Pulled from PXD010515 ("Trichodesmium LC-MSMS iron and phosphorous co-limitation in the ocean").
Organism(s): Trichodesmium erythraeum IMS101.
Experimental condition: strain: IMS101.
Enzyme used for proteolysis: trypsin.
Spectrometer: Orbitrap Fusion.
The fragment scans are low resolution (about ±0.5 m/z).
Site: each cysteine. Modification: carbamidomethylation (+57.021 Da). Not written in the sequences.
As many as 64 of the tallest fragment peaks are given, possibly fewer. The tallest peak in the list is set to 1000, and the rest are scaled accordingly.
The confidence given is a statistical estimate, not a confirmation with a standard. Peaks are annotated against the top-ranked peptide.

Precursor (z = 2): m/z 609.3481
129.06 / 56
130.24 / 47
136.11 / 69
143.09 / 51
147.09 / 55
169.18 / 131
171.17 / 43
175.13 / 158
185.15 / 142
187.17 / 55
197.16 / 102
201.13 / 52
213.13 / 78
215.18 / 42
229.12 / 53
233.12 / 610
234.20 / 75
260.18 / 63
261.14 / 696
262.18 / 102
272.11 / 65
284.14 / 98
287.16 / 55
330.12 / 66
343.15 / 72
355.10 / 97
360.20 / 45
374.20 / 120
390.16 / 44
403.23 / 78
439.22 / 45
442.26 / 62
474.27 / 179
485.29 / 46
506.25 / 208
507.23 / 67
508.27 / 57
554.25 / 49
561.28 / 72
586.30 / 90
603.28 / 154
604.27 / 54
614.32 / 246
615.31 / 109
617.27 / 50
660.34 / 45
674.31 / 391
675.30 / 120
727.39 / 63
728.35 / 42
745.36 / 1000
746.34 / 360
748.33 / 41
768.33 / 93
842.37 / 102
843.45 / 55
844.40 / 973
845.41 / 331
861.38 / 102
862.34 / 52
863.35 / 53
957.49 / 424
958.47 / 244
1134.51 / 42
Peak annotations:
745.36 → y7+
844.40 → y8+
261.14 → b2+
233.12 → a2+
957.49 → y9+
674.31 → y6+
746.34 → y7+ 13C
845.41 → y8+ 13C
958.47 → y9+ 13C
474.27 → y4+
175.13 → y1+
603.28 → y5+
374.20 → b3+
675.30 → y6+ 13C
586.30 → y5-NH3+
403.23 → y3+
287.16 → y2-NH3+
604.27 → y5+ 13C
Peptide candidates:
#1 LFIVAAEAVER (99%)
PTMs: none; Bond coverage: 8 of 10; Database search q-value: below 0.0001; Protein's organism: Trichodesmium erythraeum; Order taken from the database: L1-F2, V9-E10